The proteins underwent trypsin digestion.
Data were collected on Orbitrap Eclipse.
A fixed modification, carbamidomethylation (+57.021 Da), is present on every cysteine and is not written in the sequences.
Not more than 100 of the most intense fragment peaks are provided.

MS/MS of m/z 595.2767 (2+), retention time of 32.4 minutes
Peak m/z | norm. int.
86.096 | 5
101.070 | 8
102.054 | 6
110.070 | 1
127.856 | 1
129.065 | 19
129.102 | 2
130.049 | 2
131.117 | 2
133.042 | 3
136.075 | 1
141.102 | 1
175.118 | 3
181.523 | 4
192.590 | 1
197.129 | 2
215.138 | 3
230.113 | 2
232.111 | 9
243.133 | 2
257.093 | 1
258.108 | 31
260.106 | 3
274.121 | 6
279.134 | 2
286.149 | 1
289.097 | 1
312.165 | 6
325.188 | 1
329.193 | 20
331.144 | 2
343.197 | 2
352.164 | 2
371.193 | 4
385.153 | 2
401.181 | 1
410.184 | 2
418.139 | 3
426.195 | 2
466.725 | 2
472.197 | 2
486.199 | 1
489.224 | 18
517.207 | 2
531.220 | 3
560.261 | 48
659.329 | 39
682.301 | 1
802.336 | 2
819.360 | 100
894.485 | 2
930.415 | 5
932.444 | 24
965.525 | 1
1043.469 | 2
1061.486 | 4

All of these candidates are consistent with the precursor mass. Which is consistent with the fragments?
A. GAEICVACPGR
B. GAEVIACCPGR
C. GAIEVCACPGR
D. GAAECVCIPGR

A, i.e. GAEICVACPGR. Totals of matched b and y ions: 14 for A, 8 for B, 9 for C and 4 for D.

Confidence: 99%
Identified fragments:
mz,ion
86.10,L/I immonium
101.07,a2
102.05,E immonium
129.07,b2
133.04,C(cam) immonium
175.12,y1
215.14,int(EI-CO)
230.11,a3
232.11,int(CV-CO)
243.13,int(EI)
258.11,b3
260.11,int(CV)
274.12,int(IC)
312.17,y3-NH3
329.19,y3
331.14,int(CVA)
343.20,a4
371.19,b4
410.18,y7^2+
466.73,y8^2+
472.20,y4-NH3
489.22,y4
531.22,b5
560.26,y5
659.33,y6
802.34,y7-NH3
819.36,y7
932.44,y8
1043.47,y9-H2O
1061.49,y9